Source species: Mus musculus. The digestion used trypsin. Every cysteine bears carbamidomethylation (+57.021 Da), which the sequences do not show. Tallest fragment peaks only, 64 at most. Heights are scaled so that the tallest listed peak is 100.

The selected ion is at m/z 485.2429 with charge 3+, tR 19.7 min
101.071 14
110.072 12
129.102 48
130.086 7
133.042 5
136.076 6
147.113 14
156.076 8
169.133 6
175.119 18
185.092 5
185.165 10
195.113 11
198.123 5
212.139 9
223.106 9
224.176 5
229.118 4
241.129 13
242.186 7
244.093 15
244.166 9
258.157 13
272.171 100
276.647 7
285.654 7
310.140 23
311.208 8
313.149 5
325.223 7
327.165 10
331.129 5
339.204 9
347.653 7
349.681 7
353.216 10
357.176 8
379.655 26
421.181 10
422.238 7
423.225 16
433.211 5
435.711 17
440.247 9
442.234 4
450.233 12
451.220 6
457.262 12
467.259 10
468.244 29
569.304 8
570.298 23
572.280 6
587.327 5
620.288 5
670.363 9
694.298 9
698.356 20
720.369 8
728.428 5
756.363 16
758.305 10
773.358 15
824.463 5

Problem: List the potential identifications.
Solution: TRPSQQPSQGDPR (0.99)

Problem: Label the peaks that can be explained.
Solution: 175.12 y1 +R | 272.17 y2 +P | 572.28 y5 +QGD | 756.36 y7 +PS | 258.16 b2 +TR | 442.23 b4 +PS | 570.30 b5 +Q | 285.65 b5 2+ | 698.36 b6 +Q | 349.68 b6 2+ | 241.13 b2-NH3 | 276.65 b5-H2O 2+ | 433.21 b8-NH3 2+ | 670.36 a6 | 313.15 int PSQ | 101.07 Q immonium

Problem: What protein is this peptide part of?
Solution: Calcium/manganese antiporter SLC30A10 (Slc30a10, Q3UVU3), residues 150 to 162.

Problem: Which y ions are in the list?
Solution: y1, y2, y5 and y7.